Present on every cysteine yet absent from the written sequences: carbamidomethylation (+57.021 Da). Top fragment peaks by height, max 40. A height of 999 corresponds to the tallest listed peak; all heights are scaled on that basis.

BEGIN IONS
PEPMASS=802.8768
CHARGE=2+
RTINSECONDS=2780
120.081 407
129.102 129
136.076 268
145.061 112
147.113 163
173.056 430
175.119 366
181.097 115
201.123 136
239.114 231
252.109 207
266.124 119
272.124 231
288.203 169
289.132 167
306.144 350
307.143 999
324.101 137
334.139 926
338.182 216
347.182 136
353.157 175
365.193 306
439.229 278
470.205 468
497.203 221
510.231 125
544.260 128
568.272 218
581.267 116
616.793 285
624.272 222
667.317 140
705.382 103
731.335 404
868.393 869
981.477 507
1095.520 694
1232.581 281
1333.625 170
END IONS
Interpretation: (+43.01)-EVTHNIHYETYR
ID confidence: 0.99
Not ruled out: none
Modified residues: carbamylation on the N-terminus
Formula: C70H101N21O23
Precursor error: +0.7 ppm
Share of listed intensity explained: 59%
Bonds covered: 11 of 11
Source protein: Neuronal-specific septin-3 (SEPTIN3, Q9UH03)
Protein positions: 314-325
Species: Homo sapiens
Assigned peaks: 136.076 = Y immonium; 145.061 = a1; 173.056 = b1; 175.119 = y1; 201.123 = internal VT; 239.114 = internal TH; 252.109 = internal HN; 272.124 = b2; 338.182 = y2; 353.157 = internal THN; 365.193 = internal HNI; 439.229 = y3; 510.231 = b4; 568.272 = y4; 616.793 = y9++; 624.272 = b5; 667.317 = y10++; 731.335 = y5; 868.393 = y6; 981.477 = y7; 1095.520 = y8; 1232.581 = y9; 1333.625 = y10

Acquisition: Organism of origin: Homo sapiens. Sample conditions: clinical group: histologically normal; time: fetal; material: brain; extract: basic reversed-phase peptide fractionation; method: basic reversed-phase fractionation, LTQ Orbitrap Elite; fraction: 22. The proteins were cleaved with trypsin. Which fragmentation method? HCD.